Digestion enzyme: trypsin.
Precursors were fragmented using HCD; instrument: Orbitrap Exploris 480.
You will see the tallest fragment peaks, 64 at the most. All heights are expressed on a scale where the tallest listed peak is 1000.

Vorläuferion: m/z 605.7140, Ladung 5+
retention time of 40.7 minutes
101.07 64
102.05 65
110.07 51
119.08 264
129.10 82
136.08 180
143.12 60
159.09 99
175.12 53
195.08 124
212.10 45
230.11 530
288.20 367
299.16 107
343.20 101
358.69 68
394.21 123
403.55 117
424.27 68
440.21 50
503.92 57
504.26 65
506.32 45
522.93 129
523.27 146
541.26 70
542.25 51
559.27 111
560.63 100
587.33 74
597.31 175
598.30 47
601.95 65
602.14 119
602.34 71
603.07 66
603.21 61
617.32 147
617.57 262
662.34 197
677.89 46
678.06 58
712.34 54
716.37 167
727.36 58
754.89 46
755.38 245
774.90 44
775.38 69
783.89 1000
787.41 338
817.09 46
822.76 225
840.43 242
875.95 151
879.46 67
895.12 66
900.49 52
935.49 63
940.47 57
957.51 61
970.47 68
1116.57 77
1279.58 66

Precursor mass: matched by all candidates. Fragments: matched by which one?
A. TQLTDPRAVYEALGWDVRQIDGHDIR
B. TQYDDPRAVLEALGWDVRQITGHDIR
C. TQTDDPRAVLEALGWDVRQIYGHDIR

A = TQLTDPRAVYEALGWDVRQIDGHDIR. Matched ions (b and y): 19 for A, 5 for B and 5 for C.

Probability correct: 99%
Fragment matches:
immonium Q 101.07
immonium E 102.05
immonium H 110.07
immonium Y 136.08
immonium W 159.09
y1 175.12
b2-H2O 212.10
b2 230.11
y2 288.20
y5²⁺ 299.16
b3 343.20
y10³⁺ 403.55
int. PRAV 424.27
y12³⁺ 503.92
y12³⁺ isotope 504.26
y13³⁺ 522.93
y4-NH3 523.27
b5-H2O 541.26
b5-NH3 542.25
b5 559.27
y14³⁺ 560.63
int. PRAVY 587.33
y5 597.31
y11²⁺ 662.34
y6 712.34
int. PRAVYE 716.37
y12²⁺ 755.38
y13-NH3²⁺ 775.38
y13²⁺ 783.89
y21³⁺ 822.76
y14²⁺ 840.43
y15²⁺ 875.95
y16²⁺ 940.47